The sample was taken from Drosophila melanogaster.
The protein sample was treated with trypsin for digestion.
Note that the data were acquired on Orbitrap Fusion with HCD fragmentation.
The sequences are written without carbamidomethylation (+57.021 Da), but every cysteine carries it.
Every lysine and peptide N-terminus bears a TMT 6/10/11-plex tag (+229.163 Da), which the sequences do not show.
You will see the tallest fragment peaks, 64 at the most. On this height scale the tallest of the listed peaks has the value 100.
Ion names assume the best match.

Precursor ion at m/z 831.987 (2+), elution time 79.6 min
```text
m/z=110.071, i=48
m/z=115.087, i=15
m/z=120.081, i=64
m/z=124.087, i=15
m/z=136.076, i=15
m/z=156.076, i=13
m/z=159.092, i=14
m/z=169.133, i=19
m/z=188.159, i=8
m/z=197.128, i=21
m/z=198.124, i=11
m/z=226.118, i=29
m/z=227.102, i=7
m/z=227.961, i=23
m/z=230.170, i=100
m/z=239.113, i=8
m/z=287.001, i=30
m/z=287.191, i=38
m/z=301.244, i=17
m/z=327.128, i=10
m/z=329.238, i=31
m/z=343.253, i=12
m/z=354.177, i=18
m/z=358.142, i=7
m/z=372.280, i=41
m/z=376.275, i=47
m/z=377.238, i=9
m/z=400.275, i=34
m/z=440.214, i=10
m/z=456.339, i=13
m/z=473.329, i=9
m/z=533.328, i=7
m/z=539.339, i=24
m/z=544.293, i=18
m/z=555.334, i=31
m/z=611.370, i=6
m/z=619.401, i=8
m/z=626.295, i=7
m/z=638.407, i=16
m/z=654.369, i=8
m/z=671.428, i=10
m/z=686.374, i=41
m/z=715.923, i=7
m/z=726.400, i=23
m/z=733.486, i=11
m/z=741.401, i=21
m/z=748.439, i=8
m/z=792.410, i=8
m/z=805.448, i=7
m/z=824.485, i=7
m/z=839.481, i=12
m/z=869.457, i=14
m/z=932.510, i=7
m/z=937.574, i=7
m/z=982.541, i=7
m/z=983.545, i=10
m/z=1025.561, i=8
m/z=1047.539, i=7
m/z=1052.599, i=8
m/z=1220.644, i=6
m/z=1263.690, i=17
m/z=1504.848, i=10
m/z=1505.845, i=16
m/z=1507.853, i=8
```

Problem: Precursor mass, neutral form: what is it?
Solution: Subtract 1.00728 from the m/z and multiply the result by 2: 1661.959 Da.

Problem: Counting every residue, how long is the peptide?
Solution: 10 residues long.

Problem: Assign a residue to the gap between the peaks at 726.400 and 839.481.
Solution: The residue mass of leucine or isoleucine (L/I) is 113.084, which matches the gap of 113.081.

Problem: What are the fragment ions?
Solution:
ion	m/z
y1 +K	376.28
y2 +Y	539.34
y3 +V	638.41
y4 +W	824.49
y5 +L	937.57
y6 +D	1052.60
y8 +PN	1263.69
b1 +G	287.19
b2 +I	400.28
b4 +PN	611.37
b5 +D	726.40
b6 +L	839.48
b7 +W	1025.56
a2	372.28
internal PND	327.13
internal IPND	440.21
internal PNDLW	626.30
Y immonium	136.08
W immonium	159.09
tag ion	230.17

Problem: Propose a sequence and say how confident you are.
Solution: GIPNDLWVYK 99%

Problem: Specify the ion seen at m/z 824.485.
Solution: At m/z 824.485: y4, corresponding to the last 4 residues (WVYK), charge 1+.